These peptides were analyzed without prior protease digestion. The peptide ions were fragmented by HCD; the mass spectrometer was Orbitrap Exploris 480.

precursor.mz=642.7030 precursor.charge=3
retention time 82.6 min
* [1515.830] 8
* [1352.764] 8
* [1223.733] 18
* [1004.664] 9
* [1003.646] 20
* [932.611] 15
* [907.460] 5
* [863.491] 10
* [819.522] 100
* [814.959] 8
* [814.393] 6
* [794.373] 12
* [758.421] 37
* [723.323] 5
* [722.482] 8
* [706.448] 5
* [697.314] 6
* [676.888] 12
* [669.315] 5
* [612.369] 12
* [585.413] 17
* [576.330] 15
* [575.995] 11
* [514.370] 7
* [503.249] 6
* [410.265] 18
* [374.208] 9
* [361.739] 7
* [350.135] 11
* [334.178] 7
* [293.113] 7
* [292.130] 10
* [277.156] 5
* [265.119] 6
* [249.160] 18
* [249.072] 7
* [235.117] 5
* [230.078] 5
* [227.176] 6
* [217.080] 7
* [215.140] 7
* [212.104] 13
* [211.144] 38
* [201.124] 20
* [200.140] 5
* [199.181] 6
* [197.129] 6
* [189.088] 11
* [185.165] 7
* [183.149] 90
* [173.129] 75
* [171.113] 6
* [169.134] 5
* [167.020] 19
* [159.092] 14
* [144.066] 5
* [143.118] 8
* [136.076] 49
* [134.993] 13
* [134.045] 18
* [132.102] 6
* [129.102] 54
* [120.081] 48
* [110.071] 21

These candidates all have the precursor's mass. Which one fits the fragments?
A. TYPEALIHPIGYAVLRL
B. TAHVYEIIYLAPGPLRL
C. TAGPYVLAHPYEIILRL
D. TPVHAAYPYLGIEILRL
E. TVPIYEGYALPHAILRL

Choice E (TVPIYEGYALPHAILRL). Ion matches (b and y): 2 for A, 1 for B, 2 for C, 3 for D and 17 for E.

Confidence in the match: 0.90
Interpreted peaks: 110.071: imm(H), 132.102: y1, 136.076: imm(Y), 169.134: int VP-CO, 173.129: a2, 183.149: int PI-CO, 197.129: int VP, 199.181: int IL-CO, 201.124: b2, 211.144: int PI, 227.176: int IL, 249.160: int IY-CO, 265.119: int YE-CO, 277.156: int IY, 292.130: int GYA, 293.113: int YE, 350.135: int YEG, 361.739: y6++, 374.208: int PIY, 410.265: y7++, 503.249: int PIYE, 514.370: y4, 575.995: y15+++, 576.330: y15+++ 13C, 585.413: y5, 612.369: y11++, 676.888: y12++, 758.421: y13++, 814.959: y14++, 819.522: y7, 863.491: y15++, 932.611: y8, 1003.646: y9, 1223.733: y11, 1352.764: y12, 1515.830: y13